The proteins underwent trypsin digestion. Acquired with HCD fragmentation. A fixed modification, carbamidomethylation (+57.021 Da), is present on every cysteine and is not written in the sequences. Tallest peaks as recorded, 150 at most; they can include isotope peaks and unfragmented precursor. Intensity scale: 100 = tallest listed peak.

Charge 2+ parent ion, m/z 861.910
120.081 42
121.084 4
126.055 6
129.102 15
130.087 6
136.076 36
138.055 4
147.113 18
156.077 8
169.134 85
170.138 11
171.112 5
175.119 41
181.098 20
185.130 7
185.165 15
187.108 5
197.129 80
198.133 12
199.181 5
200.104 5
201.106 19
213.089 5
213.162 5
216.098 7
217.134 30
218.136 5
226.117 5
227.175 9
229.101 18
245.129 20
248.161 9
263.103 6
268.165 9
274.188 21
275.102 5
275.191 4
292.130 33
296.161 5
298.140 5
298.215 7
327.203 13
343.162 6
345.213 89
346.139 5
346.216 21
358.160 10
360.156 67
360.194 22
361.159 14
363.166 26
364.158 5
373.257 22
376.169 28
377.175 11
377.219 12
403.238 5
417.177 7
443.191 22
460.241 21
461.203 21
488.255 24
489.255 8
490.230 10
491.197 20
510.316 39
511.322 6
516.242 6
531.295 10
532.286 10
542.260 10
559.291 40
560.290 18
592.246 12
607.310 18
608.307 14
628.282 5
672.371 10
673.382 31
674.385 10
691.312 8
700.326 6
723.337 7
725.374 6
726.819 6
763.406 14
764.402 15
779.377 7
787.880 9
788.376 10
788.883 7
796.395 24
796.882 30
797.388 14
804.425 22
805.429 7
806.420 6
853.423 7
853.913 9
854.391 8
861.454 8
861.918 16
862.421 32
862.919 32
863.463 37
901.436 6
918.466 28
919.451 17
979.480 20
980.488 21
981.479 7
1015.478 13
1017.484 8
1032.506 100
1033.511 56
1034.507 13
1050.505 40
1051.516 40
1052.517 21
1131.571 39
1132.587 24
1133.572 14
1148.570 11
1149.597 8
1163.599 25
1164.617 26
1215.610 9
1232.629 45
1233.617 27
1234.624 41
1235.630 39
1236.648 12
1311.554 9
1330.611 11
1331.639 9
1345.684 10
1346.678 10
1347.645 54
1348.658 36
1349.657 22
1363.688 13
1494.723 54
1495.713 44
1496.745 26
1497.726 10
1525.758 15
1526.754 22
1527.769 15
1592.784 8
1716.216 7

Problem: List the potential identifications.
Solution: MPFDTVNNMYHVVR - firm, 99%

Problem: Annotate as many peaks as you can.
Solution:
175.119: y1
274.188: y2
373.257: y3
510.316: y4
673.382: y5
804.425: y6
918.466: y7
1032.506: y8
1131.571: y9
1232.629: y10
1347.645: y11
1494.723: y12
796.395: y13++
229.101: b2
376.169: b3
491.197: b4
592.246: b5
691.312: b6
901.436: y7-NH3
1015.478: y8-NH3
1215.610: y10-NH3
1330.611: y11-NH3
787.880: y13-NH3++
358.160: b3-H2O
201.106: a2
360.156: internal PFD
461.203: internal PFDT
120.081: imm(F)
136.076: imm(Y)
121.084: imm(F) isotope
275.191: y2 isotope
361.159: internal PFD isotope
377.175: b3 isotope
511.322: y4 isotope
674.385: y5 isotope
788.376: y13-NH3++ isotope
788.883: y13-NH3++ 2nd isotope
805.429: y6 isotope
1033.511: y8 isotope
1034.507: y8 2nd isotope
1348.658: y11 isotope
1349.657: y11 2nd isotope

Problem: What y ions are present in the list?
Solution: y1, y2, y3, y4, y5, y6, y7, y8, y9, y10, y11, y12 and y13.

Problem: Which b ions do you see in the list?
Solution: b2, b3, b4, b5 and b6.